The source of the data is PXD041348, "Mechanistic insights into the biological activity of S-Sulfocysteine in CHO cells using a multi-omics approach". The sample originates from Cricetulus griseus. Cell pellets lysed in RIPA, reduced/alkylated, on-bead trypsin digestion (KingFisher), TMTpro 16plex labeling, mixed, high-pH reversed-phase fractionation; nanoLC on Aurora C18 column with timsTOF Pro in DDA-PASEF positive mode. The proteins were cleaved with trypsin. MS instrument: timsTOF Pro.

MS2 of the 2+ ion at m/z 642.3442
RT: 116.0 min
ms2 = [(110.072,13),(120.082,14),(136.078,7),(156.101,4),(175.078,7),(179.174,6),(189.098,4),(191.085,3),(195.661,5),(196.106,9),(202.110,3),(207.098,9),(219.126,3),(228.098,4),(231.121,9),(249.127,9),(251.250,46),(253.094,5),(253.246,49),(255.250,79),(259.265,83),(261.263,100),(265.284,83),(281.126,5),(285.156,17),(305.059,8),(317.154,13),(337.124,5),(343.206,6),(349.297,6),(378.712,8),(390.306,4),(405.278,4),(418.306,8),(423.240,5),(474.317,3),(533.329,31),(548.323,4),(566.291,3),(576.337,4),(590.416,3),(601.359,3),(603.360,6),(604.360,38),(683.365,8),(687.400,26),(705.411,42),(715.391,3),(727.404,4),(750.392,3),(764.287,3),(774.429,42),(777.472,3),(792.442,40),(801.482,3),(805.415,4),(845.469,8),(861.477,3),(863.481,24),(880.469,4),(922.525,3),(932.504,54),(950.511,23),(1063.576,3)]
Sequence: [+304.2071]-IDATSASMLA (confidence 99%)
PTMs: a TMTpro tag on the N-terminus | Explained intensity: 32% | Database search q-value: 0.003 | Termini: one end was not made by the enzyme
Peak assignments:
  533.329 b2 +[+304.2071]-ID
  604.360 b3 +A
  705.411 b4 +T
  792.442 b5 +S
  863.481 b6 +A
  950.511 b7 +S
  687.400 b4-H2O
  774.429 b5-H2O
  845.469 b6-H2O
  932.504 b7-H2O
  390.306 a1